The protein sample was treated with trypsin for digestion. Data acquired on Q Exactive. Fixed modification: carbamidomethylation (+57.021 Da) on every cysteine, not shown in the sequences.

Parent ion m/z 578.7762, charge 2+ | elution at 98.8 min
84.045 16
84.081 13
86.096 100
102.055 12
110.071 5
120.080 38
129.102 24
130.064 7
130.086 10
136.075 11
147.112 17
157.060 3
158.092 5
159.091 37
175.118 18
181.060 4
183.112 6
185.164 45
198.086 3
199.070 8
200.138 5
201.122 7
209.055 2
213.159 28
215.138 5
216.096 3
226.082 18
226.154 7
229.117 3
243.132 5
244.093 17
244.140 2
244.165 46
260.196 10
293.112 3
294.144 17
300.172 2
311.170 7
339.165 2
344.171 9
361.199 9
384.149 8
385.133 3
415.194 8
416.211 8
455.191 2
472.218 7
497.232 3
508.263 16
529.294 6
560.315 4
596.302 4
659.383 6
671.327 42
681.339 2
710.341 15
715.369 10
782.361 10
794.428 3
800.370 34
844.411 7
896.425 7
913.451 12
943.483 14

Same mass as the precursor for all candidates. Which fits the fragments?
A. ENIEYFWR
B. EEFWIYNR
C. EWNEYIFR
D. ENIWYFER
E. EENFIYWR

A. Matched b and y ions stand at 7 for A, 1 for B, 1 for C, 4 for D and 2 for E.

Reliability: near certain
Peak labels: 84.05 [E-H2O immonium], 86.10 [L/I immonium], 102.06 [a1+], 120.08 [F immonium], 136.08 [Y immonium], 158.09 [y1-NH3+], 159.09 [W immonium], 175.12 [y1+], 215.14 [int(IE-CO)], 216.10 [a2+], 226.08 [b2-H2O+], 243.13 [int(IE)], 244.09 [b2+], 293.11 [int(EY)], 339.17 [b3-H2O+], 344.17 [y2-NH3+], 361.20 [y2+], 508.26 [y3+], 671.33 [y4+], 782.36 [y5-H2O+], 800.37 [y5+], 896.43 [y6-NH3+], 913.45 [y6+]